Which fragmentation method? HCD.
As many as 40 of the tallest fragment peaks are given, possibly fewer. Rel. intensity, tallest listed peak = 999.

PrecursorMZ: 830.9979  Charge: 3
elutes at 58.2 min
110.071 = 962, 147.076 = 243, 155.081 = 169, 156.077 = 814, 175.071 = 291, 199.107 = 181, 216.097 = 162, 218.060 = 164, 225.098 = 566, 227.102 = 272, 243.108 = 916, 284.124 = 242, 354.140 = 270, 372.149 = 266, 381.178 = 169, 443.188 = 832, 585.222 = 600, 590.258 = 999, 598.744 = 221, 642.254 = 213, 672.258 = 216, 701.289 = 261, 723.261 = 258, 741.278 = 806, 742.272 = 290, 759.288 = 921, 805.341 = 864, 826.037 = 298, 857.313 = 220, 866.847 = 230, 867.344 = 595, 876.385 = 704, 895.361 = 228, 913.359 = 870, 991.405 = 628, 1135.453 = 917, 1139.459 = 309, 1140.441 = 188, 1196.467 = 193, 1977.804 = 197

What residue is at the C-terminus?
H, histidine.

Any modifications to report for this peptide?
Modified: yes (carbamidomethylation on C14).

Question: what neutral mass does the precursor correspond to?
2489.972 Da; that is (m/z − 1.00728) times 3.

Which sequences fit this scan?
SSSDAHSSPGPEGC[+57.0215]GSDASQFAESH, secure, 99%

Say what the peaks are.
110.071  immonium H
147.076  a(2)
155.081  internal-PG
156.077  y(1)
175.071  b(2)
199.107  internal-PE-28
216.097  internal-SQ
218.060  internal-GC[+57.0215]
225.098  y(2)-18
227.102  internal-PE
243.108  y(2)
284.124  internal-GPE
354.140  y(3)-18
372.149  y(3)
381.178  internal-PGPE
443.188  y(4)
585.222  b(6)
590.258  y(5)
598.744  b(13)^2
672.258  b(7)
701.289  y(6)-17
741.278  y(14)^2
759.288  b(8)
805.341  y(7)
866.847  y(17)^2
876.385  y(8)
895.361  b(10)-18
913.359  b(10)
991.405  y(9)
1135.453  y(11)
1139.459  b(12)
1196.467  b(13)